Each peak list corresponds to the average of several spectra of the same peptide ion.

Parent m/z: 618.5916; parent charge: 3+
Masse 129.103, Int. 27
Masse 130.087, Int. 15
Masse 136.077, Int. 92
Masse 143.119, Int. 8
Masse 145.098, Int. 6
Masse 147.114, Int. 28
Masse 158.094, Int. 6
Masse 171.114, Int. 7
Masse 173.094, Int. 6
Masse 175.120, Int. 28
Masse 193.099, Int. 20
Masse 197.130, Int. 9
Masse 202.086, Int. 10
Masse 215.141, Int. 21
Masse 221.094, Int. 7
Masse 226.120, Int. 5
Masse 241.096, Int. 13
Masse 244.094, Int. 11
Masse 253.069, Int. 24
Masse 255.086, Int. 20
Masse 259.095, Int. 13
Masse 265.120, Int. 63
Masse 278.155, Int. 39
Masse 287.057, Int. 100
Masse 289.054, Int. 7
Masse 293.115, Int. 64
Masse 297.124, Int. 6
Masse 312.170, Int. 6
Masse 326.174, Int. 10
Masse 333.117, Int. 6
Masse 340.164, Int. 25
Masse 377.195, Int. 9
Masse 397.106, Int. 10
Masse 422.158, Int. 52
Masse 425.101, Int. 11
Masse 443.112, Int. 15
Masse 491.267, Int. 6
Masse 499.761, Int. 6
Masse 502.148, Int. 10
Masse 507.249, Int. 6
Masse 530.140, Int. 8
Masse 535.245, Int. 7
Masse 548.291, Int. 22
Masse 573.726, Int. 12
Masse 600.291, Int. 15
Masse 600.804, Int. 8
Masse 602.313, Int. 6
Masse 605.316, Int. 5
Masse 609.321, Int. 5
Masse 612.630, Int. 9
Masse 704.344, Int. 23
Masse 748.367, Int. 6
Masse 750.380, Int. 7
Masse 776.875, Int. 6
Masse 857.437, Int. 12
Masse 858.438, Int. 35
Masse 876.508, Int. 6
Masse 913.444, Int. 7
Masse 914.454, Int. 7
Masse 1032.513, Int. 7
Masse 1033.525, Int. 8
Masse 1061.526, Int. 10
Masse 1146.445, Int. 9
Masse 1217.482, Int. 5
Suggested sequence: YEEITASC(+162.05)SC(+57.02)GNVMK [firm]
Molecular formula: C74H120N18O31S3
Calculated mass: 1852.7529 Da
Intensity explained: 39%
Source protein: Large ribosomal subunit protein bL31 (rpmE, P0A7M9)
Organism: Escherichia coli
Residues whose order the peaks leave open: Y1-E2, T5-C10, N12-V13
Fragment annotation:
| m/z | ion |
|---|---|
| 136.077 | immonium Y |
| 293.115 | b2 |
| 265.120 | a2 |
| 422.158 | b3 |
| 278.155 | y2 |
| 147.114 | y1 |
| 129.103 | y1-H2O |
| 548.291 | y5 |
| 130.087 | y1-NH3 |
| 535.245 | b4 |
| 507.249 | a4 |
| 491.267 | y4 |

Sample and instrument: The sample was obtained from Escherichia coli. Fragmentation by HCD.